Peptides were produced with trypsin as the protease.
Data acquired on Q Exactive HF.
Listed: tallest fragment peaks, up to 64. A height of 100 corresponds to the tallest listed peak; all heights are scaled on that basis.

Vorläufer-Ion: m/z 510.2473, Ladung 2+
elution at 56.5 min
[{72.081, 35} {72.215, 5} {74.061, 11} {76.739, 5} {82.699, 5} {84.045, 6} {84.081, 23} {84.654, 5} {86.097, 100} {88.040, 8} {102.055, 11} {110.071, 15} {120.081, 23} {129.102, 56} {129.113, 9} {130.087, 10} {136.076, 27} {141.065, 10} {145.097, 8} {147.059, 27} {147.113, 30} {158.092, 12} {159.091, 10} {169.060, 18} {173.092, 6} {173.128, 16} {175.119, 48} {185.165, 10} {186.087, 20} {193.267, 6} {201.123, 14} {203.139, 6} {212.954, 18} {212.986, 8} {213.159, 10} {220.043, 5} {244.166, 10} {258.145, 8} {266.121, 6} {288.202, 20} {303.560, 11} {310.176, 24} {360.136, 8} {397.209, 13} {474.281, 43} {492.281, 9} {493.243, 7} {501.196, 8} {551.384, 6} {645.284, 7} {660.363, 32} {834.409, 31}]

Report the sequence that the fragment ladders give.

A precursor at m/z 510.2473 with charge 2+ means a neutral mass of 1018.480 Da.

y-ion series, C-terminus onward, starting at 19.018 (water plus a proton):
y1 175.119: +156.101 = R
y2 288.202: +113.083 = L/I
y3 474.281: +186.079 = W
y4 660.363: +186.082 = W
y5 834.409: +174.046 = C(+71.04)
From the final y ion to the full peptide (MH+): 185.08 = a gap that fits A + N, or G + Q (order open)

b ions read from the N-terminal end; the starting point is a proton (1.007):
b2 186.087: +185.080 = a gap that fits A + N, or G + Q (order open)
b3 360.136: +174.049 = C(+71.04)

Result: {185.080}C[Propionamide]WWLR, incomplete where a mass is shown. L stands for leucine or isoleucine, which have the same mass.

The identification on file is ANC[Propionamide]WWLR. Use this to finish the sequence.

AN weighs 185.080, for the gap of 185.080.
Calculated mass 1018.481 Da; observed 1018.480 Da.

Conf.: 0.99
Peaks accounted for: y1 +R = 175.119, y2 +L = 288.202, y3 +W = 474.281, y4 +W = 660.363, y5 +C[Propionamide] = 834.409, b2 +AN = 186.087, b3 +C[Propionamide] = 360.136, b2-NH3 = 169.060, a2 = 158.092, imm L/I = 86.097, imm R = 129.113, imm W = 159.091